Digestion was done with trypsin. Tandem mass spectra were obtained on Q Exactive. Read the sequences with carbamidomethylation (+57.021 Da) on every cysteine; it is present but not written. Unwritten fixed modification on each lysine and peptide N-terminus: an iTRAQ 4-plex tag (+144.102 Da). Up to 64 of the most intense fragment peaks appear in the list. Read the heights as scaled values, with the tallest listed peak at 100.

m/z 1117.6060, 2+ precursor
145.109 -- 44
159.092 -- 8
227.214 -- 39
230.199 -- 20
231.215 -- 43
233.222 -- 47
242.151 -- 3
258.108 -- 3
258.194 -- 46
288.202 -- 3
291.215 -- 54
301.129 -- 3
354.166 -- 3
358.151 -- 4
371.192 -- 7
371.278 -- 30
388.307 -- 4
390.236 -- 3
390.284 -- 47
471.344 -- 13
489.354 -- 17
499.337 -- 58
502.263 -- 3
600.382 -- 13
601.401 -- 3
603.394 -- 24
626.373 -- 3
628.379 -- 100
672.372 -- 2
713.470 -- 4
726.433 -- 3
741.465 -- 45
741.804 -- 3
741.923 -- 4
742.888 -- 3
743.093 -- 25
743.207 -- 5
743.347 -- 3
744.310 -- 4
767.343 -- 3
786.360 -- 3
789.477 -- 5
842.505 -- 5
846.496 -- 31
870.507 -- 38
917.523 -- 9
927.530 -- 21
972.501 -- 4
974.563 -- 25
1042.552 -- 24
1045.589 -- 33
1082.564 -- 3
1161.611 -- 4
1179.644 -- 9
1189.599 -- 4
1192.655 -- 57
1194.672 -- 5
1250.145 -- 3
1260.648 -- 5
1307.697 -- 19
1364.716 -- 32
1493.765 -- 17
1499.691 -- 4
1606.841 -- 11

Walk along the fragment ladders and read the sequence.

For the precursor at m/z 1117.6060 in charge state 2+, the neutral mass is 2233.197 Da.

Start at 19.018 (water plus a proton) and follow the y series from the C-terminus:
y1 291.215: +272.197 = K(+144.10)
y2 390.284: +99.069 = V
y3 489.354: +99.070 = V
y4 603.394: +114.040 = N
y5 789.477: +186.083 = W
y6 846.496: +57.019 = G
y7 917.523: +71.027 = A
y8 974.563: +57.040 = G
y9 1045.589: +71.026 = A
y10 1192.655: +147.066 = F
y11 1307.697: +115.042 = a gap consistent with D
y12 1364.716: +57.019 = G
y13 1493.765: +129.049 = E
y14 1606.841: +113.076 = L/I
Remaining mass between the last y ion and MH+: 627.36 = residues not identified by this step

b ions read from the N-terminal end; the starting point is a proton (1.007):
b1 258.194: +257.187 = L/I with the terminal +144.10
b2 371.278: +113.084 = L/I
b3 499.337: +128.059 = Q
b4 628.379: +129.042 = E
b5 741.465: +113.086 = L/I
b6 870.507: +129.042 = E
b7 927.530: +57.023 = G
b8 1042.552: +115.022 = a gap consistent with D
b10 1260.648: +218.096 = maybe A + F; order not shown

Together the steps give LLQELEG<115.022>FAGAGWNVVK, with each open stretch written as its mass. Leu and Ile weigh the same, so both are written L.

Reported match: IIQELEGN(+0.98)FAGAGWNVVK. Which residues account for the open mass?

N(+0.98) weighs 115.027, for the gap of 115.022.
Whole peptide: calculated 2233.199 Da, measured 2233.197.

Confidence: 99%
Interpreted peaks:
145.109  whole tag
159.092  imm(W)
230.199  a1
242.151  int. IQ
258.108  int. QE
258.194  b1
291.215  y1
301.129  int. WN
358.151  int. GWN
371.192  int. IQE
371.278  b2
390.284  y2
471.344  a3
489.354  y3
499.337  b3
600.382  a4
603.394  y4
628.379  b4
713.470  a5
741.465  b5
789.477  y5
846.496  y6
870.507  b6
917.523  y7
927.530  b7
974.563  y8
1042.552  b8
1045.589  y9
1192.655  y10
1260.648  b10
1307.697  y11
1364.716  y12
1493.765  y13
1606.841  y14